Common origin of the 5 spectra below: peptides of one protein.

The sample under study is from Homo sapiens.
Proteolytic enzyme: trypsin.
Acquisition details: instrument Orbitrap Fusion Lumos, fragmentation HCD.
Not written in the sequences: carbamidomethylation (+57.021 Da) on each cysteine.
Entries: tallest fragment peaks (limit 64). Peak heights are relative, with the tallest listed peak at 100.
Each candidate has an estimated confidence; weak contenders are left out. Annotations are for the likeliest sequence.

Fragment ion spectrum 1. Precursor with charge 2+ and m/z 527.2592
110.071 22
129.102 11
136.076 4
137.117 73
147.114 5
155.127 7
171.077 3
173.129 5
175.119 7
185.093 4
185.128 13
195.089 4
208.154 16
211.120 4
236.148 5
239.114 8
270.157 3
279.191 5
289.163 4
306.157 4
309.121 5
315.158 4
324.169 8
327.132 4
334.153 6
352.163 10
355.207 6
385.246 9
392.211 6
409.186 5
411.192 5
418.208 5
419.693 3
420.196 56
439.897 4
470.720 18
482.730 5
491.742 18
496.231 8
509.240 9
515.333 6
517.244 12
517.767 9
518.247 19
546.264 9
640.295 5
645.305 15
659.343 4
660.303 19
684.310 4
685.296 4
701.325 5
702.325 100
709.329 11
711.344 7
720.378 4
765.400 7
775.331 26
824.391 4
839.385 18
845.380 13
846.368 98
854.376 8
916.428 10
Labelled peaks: 185.128 y1 +R(+10.01), 385.246 y3 +IS, 660.303 y5 +CD, 775.331 y6 +D, 846.368 y7 +A, 491.742 y8++ +K(+8.01), 208.154 b2 +AK(+8.01), 279.191 b3 +A
Proposed peptide: AK(+8.01)ADCDISR(+10.01) - firm, 99%

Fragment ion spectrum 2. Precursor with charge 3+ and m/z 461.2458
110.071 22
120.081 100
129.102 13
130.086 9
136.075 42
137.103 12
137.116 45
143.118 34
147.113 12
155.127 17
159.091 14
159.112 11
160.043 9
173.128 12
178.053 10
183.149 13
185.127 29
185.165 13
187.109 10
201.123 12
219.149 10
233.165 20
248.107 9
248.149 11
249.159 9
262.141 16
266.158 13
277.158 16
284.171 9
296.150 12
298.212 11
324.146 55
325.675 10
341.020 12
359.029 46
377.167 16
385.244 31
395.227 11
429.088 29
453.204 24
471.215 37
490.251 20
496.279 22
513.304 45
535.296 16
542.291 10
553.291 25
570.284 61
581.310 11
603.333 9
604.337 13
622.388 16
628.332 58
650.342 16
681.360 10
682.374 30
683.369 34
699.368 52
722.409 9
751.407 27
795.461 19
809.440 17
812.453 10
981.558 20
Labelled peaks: 185.127 y1 +R(+10.01), 298.212 y2 +L, 385.244 y3 +S, 513.304 y4 +Q, 628.332 y5 +D, 699.368 y6 +A, 812.453 y7 +L, 324.146 b2 +HW, 471.215 b3 +F, 570.284 b4 +V, 683.369 b5 +L, 496.279 y4-NH3, 248.149 y4-H2O++, 681.360 y6-H2O, 453.204 b3-H2O, 296.150 a2, 542.291 a4, 173.128 int. SL-CO, 201.123 int. SL, 110.071 immonium H, 120.081 immonium F, 159.091 immonium W
Proposed peptide: HWFVLADQSLR(+10.01) - firm, 99%

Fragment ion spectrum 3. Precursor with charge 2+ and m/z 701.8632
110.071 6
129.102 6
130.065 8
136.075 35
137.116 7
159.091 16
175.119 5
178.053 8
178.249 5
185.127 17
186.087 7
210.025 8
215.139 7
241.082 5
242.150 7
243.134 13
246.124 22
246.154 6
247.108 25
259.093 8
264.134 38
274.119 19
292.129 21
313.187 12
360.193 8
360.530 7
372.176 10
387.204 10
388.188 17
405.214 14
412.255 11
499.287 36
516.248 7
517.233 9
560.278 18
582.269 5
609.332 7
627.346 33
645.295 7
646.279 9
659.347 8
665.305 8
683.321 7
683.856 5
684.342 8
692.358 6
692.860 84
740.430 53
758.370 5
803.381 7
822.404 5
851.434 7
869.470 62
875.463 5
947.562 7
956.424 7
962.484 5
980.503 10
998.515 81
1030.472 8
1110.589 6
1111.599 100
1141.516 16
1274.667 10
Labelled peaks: 185.127 y1 +R(+10.01), 313.187 y2 +Q, 412.255 y3 +V, 499.287 y4 +S, 627.346 y5 +Q, 740.430 y6 +L, 869.470 y7 +E, 998.515 y8 +E, 1111.599 y9 +L, 1274.667 y10 +Y, 292.129 b2 +QY, 405.214 b3 +L, 609.332 y5-H2O, 980.503 y8-H2O, 274.119 b2-H2O, 387.204 b3-H2O, 388.188 b3-NH3, 516.248 b4-H2O, 517.233 b4-NH3, 645.295 b5-H2O, 646.279 b5-NH3, 758.370 b6-H2O, 264.134 a2, 692.860 prec-H2O++, 215.139 int. LE-CO, 241.082 int. EE-H2O, 242.150 int. LQ, 243.134 int. LE, 259.093 int. EE, 372.176 int. LEE, 136.075 immonium Y
Proposed peptide: QYLEELQSVQR(+10.01) - firm, 99%

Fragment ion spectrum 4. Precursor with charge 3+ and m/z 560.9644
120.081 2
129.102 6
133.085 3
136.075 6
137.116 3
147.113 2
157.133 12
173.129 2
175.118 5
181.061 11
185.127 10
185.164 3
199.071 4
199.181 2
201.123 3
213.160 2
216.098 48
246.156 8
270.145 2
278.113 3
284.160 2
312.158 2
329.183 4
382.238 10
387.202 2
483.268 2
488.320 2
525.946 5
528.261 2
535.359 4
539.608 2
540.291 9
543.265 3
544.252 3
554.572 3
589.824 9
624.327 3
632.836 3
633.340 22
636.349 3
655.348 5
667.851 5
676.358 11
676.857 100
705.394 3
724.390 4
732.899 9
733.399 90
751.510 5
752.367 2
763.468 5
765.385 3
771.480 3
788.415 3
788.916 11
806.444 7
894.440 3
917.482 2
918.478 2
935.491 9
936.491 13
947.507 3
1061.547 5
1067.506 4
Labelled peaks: 185.127 y1 +R(+10.01), 535.359 y4 +ALR(+10.01), 763.468 y6 +VE, 382.238 y6++, 483.268 y8++ +SD, 540.291 y9++ +N, 589.824 y10++ +V, 633.340 y11++ +S, 676.857 y12++ +S, 733.399 y13++ +I, 216.098 b2 +SQ, 329.183 b3 +I, 667.851 y12-H2O++, 724.390 y13-H2O++, 788.415 y14-H2O++, 788.916 y14-NH3++, 199.071 b2-NH3, 312.158 b3-NH3, 173.129 int. IS-CO, 201.123 int. IS
Proposed peptide: SQISSVNSDVEALR(+10.01)R(+10.01) - firm, 99%

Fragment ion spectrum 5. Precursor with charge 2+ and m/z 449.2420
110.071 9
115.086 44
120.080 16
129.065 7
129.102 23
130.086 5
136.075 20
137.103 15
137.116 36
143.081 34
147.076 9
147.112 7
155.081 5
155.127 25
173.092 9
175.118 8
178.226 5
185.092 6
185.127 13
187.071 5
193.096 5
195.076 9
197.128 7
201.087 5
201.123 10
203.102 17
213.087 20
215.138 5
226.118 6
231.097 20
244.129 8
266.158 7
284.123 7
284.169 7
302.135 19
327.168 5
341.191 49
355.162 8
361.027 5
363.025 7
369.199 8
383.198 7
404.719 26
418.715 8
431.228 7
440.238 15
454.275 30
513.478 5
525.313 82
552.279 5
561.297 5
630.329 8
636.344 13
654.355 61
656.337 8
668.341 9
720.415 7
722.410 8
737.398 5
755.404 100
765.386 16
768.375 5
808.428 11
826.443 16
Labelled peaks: 155.127 y1 +K(+8.01), 284.169 y2 +E, 341.191 y3 +G, 454.275 y4 +L, 525.313 y5 +A, 654.355 y6 +E, 755.404 y7 +T, 826.443 y8 +A, 143.081 b2 +AA, 244.129 b3 +T, 137.116 y1-H2O, 266.158 y2-H2O, 636.344 y6-H2O, 737.398 y7-H2O, 369.199 y7-H2O++, 808.428 y8-H2O, 404.719 y8-H2O++, 226.118 b3-H2O, 355.162 b4-H2O, 115.086 a2, 440.238 prec-H2O++, 155.081 int. AT-H2O, 173.092 int. AT, 185.127 int. AL, 187.071 int. GE, 201.087 int. EA, 203.102 int. TE-CO, 213.087 int. TE-H2O, 231.097 int. TE, 284.123 int. ATE-H2O, 302.135 int. ATE
Proposed peptide: AATEALGEK(+8.01) - firm, 99%

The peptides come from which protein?
Myosin phosphatase Rho-interacting protein (MPRIP, Q6WCQ1).

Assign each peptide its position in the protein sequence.
HWFVLADQSLR (406-416), SQISSVNSDVEALRR (793-807), QYLEELQSVQR (808-818), AKADCDISR (953-961), AATEALGEK (968-976).

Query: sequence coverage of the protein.
Residue count: 55 covered of 1025 total (5%).